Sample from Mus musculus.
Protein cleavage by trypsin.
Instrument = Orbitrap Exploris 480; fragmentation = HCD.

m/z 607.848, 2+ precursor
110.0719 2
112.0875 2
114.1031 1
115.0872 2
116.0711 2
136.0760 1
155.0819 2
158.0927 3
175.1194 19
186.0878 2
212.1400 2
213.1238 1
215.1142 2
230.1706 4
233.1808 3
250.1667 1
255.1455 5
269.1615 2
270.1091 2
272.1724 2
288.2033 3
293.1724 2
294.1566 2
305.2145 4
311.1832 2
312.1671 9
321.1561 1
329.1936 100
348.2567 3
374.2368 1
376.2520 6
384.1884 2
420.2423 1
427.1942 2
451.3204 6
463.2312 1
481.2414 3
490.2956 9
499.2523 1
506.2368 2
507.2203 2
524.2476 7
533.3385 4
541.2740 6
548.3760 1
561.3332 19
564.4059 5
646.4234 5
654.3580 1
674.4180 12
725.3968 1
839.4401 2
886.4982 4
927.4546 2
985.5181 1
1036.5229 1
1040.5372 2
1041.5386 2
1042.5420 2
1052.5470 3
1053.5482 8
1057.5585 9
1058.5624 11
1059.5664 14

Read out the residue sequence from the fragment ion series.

Precursor record: m/z 607.848 | charge 2+ | neutral mass 1213.681 Da.

The y ions, taken from the C-terminus, build up from water plus a proton (19.018):
y1 175.1194: +156.1016 = R
y2 272.1724: +97.0530 = P
y3 329.1936: +57.0212 = G
y5 541.2740: +212.0804 = a mass that would fit D + P
y6 654.3580: +113.0840 = L/I
y7 725.3968: +71.0388 = A
y8 839.4401: +114.0433 = N
Delta mass, final y ion to intact peptide (MH+): 375.25 = A with the terminal +304.21

b series (read from the N-terminus; start 1.007, a proton):
b1 376.2520: +375.2447 = A with the terminal +304.21
b2 490.2956: +114.0436 = N
b3 561.3332: +71.0376 = A
b4 674.4180: +113.0848 = L/I
b6 886.4982: +212.0802 = a mass that would fit D + P
From the last b ion to the whole peptide (MH+, less water): 310.18 = a stretch that the mass alone does not identify

Sequence with mass gaps: (tmtpro)-ANAL<212.0802>GPR. Any L could be I.

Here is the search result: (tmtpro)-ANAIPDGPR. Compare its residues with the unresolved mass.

PD weighs 212.080, for the gap of 212.0802.
Whole peptide: calculated 1213.674 Da, measured 1213.681.

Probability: 0.99
Fragment matches: 112.0875 [imm. R-NH3] | 155.0819 [int GP] | 158.0927 [y1-NH3] | 175.1194 [y1] | 186.0878 [int NA] | 255.1455 [y2-NH3] | 270.1091 [int PDG] | 272.1724 [y2] | 305.2145 [tag ion] | 311.1832 [y3-H2O] | 312.1671 [y3-NH3] | 329.1936 [y3] | 348.2567 [a1] | 376.2520 [b1] | 427.1942 [y4-NH3] | 490.2956 [b2] | 524.2476 [y5-NH3] | 533.3385 [a3] | 541.2740 [y5] | 561.3332 [b3] | 646.4234 [a4] | 654.3580 [y6] | 674.4180 [b4] | 725.3968 [y7] | 839.4401 [y8] | 886.4982 [b6]